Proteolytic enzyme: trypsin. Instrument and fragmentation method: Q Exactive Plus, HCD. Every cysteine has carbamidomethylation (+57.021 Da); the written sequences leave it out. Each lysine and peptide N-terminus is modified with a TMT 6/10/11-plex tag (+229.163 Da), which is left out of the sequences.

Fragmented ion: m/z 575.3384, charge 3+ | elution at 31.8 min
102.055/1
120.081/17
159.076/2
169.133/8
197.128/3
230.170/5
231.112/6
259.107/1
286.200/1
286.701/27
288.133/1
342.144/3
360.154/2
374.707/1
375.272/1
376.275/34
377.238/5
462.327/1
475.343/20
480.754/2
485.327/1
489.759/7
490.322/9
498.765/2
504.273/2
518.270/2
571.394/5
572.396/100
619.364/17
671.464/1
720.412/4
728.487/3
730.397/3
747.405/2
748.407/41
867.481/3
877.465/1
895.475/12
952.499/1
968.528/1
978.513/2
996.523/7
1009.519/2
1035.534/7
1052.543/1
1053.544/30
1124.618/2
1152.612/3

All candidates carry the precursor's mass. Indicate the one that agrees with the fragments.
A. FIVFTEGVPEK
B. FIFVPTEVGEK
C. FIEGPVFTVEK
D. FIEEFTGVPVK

D, that is, FIEEFTGVPVK. Matches among the b and y ions: 3 for A, 3 for B, 4 for C and 14 for D.

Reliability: 99%
Ions assigned:
  102.06 Imm-E
  120.08 Imm-F
  159.08 internal-TG
  169.13 internal-VP-CO
  197.13 internal-VP
  230.17 whole tag
  286.70 y3²⁺
  376.28 y1
  377.24 b1
  462.33 a2
  475.34 y2
  490.32 b2
  572.40 y3
  619.36 b3
  671.46 y4
  720.41 a4
  728.49 y5
  730.40 b4-H2O
  748.41 b4
  867.48 a5
  877.47 b5-H2O
  895.48 b5
  968.53 a6
  978.51 b6-H2O
  996.52 b6
  1035.53 b7-H2O
  1053.54 b7
  1124.62 a8
  1152.61 b8